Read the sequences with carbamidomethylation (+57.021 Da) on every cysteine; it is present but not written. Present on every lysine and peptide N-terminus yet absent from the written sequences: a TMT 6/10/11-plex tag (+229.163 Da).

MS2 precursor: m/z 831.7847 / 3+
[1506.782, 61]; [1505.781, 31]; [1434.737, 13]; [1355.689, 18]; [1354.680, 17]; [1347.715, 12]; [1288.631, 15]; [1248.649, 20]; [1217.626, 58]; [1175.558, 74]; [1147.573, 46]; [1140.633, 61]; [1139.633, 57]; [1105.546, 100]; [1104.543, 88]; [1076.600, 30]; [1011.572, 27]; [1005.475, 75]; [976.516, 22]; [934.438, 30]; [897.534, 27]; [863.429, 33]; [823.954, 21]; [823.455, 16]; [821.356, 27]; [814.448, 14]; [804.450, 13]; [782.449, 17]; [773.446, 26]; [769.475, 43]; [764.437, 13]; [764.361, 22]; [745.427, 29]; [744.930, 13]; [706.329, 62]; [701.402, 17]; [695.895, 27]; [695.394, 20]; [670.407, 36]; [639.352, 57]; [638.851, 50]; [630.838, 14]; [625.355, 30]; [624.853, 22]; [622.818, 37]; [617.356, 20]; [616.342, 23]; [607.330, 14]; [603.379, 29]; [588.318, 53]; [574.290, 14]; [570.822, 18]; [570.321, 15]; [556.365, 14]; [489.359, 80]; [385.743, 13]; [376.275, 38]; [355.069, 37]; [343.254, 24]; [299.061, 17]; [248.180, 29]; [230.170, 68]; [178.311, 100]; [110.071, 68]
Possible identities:
* LVNNVGANQHLVALDCGSGIGR	strong
Molecular formula: C102[13C]4H178N33[15N]O33S | Calculated mass: 2492.3121 Da | Bond coverage: 13 of 21 | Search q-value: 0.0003 | Neutral mass: 2492.332 Da | Order not shown by the fragments: V2-N3, G6-A7, C16-R22
Annotated peaks: y(7) at 706.329, y(8) at 821.356, y(9) at 934.438, y(10) at 1005.475, y(11) at 1104.543, y(12) at 1217.626, y(13) at 1354.680, b(1) at 343.254, b(3) at 556.365, b(4) at 670.407, b(5) at 769.475, b(7) at 897.534, b(8) at 1011.572, b(9) at 1139.633, b(10)^2+ at 638.851, b(11)^2+ at 695.394, b(12)^2+ at 744.930, imm H at 110.071, whole tag at 230.170, b(10)^2+ 13C at 639.352, b(11)^2+ 13C at 695.895, y(11) 13C at 1105.546, b(9) 13C at 1140.633, y(13) 13C at 1355.689

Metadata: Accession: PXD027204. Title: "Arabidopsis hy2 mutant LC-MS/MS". Organism: Arabidopsis thaliana. Recorded for this sample: strain: Col-4; material: seedlings; genotype: wild type; medium: half-strength Murashige and Skoog, 1% sucrose, agar; fraction: 5. Protein cleavage by trypsin. The peptide ions were fragmented by HCD; the mass spectrometer was Orbitrap Fusion Lumos.